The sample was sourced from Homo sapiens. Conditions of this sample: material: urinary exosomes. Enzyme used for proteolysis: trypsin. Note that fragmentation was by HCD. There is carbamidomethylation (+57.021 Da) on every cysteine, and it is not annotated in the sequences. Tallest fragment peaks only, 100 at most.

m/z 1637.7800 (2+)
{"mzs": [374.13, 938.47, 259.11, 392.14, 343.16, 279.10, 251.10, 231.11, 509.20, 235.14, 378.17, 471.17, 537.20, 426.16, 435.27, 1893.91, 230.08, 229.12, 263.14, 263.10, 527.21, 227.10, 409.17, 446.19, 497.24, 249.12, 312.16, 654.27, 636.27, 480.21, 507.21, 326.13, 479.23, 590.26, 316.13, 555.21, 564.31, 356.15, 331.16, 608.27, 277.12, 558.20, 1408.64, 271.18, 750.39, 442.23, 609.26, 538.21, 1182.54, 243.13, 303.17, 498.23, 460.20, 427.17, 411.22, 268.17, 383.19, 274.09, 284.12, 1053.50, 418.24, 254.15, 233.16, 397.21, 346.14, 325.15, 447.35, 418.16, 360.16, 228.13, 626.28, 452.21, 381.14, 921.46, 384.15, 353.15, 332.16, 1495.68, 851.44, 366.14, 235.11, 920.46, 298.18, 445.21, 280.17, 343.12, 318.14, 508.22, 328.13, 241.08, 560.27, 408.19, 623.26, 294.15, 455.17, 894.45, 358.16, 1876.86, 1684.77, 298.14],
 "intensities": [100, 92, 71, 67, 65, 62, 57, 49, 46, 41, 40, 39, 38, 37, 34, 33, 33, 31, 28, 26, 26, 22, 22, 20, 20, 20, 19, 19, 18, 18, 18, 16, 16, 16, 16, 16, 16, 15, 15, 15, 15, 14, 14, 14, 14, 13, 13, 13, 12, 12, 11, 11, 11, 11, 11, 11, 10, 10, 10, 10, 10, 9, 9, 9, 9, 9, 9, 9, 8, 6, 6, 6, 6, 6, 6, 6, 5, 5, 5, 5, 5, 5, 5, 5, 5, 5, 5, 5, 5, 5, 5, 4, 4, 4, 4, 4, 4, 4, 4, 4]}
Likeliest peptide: EFDYVINDLTAVPISTSPEEDSTWEFLR as its M+1 isotope
Est. probability: 85%
Other contenders: anything else 15%
PTMs: none; Calculated monoisotopic mass: 3272.5401 Da; Matched intensity: 48%; Bonds covered: 14 of 27; Organism: Homo sapiens; Order taken from the database: E1-F2, I6-V12, P13-T16, P18-E19, F26-R28
Peaks accounted for: 435.27 = y3, 564.31 = y4, 750.39 = y5, 851.44 = y6, 938.47 = y7, 1053.50 = y8, 1182.54 = y9, 1408.64 = y11, 1495.68 = y12, 1893.91 = y16, 277.12 = b2, 392.14 = b3, 555.21 = b4, 654.27 = b5, 271.18 = y2-NH3, 418.24 = y3-NH3, 920.46 = y7-H2O, 921.46 = y7-NH3, 1876.86 = y16-NH3, 259.11 = b2-H2O, 374.13 = b3-H2O, 537.20 = b4-H2O, 636.27 = b5-H2O, 249.12 = a2, 527.21 = a4, 626.28 = a5, 268.17 = int AVP, 280.17 = int PIS-H2O, 298.18 = int PIS, 343.16 = int IND, 356.15 = int PEE, 378.17 = int DYV, 442.23 = int VIND, 471.17 = int PEED, 558.20 = int PEEDS